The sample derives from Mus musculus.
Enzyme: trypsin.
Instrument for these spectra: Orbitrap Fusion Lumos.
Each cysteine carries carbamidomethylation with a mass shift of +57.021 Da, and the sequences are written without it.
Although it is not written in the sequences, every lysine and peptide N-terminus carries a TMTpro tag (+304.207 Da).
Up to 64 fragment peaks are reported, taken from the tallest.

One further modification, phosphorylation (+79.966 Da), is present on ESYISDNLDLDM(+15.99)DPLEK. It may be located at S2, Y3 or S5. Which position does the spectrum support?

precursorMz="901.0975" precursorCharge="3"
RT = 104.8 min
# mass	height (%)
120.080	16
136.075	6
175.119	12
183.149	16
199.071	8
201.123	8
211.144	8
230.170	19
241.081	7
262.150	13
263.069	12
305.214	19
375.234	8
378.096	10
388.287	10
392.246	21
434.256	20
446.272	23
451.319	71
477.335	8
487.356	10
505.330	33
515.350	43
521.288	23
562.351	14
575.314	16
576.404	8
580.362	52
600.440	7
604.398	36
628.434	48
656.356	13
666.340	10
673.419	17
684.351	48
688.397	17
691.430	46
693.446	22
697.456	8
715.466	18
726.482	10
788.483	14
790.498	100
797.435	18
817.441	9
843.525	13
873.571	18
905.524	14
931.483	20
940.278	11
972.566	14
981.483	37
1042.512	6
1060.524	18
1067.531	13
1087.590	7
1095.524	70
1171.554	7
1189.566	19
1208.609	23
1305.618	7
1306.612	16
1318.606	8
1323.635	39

Localized to S5: ESYIS(+79.97)DNLDLDM(+15.99)DPLEK. A fit to b3 at 684.351 and b4 at 797.435 is obtained with S5 and not with Y3. Modification at S5 explains b2 at 521.288, b3 at 684.351 and b4 at 797.435; modification at S2 does not.

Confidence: 0.99
Fragment assignments: 136.075 [imm. Y] | 183.149 [int(PL-CO)] | 211.144 [int(PL)] | 263.069 [int(DM(+15.99))] | 305.214 [whole tag] | 378.096 [int(DM(+15.99)D)] | 434.256 [b1] | 451.319 [y1] | 521.288 [b2] | 562.351 [y2-H2O] | 580.362 [y2] | 656.356 [a3] | 666.340 [b3-H2O] | 684.351 [b3] | 693.446 [y3] | 790.498 [y4] | 797.435 [b4] | 905.524 [y5] | 981.483 [b6-H3PO4] | 1095.524 [b7-H3PO4] | 1208.609 [b8-H3PO4] | 1323.635 [b9-H3PO4]